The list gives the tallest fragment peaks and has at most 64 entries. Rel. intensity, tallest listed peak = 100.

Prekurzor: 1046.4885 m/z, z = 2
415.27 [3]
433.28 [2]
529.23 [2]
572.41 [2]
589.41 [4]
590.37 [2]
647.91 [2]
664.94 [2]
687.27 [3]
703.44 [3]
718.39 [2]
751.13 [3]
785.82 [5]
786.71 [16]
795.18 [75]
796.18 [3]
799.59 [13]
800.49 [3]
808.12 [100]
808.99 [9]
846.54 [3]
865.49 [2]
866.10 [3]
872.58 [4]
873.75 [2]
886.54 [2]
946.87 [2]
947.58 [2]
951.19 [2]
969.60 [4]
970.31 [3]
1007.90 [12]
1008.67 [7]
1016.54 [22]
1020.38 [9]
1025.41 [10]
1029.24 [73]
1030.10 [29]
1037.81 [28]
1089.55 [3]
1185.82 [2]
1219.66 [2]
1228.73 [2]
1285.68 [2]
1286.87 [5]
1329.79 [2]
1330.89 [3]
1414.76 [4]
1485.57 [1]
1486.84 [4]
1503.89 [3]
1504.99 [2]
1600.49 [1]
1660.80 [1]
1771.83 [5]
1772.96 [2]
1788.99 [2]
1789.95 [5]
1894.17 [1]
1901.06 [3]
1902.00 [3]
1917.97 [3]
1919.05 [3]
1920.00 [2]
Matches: unknown

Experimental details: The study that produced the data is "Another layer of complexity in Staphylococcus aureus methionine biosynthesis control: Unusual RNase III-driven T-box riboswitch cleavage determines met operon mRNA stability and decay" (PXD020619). This one is from Staphylococcus aureus subsp. aureus str. Newman. Experimental condition: strain: Newman; material: cells; medium: chemically defined medium without methionine; treatment: methionine addition after methionine deprivation; dose: 10 mM methionine. For digestion, trypsin was used. MS2 resolution: low (0.5 m/z tolerance).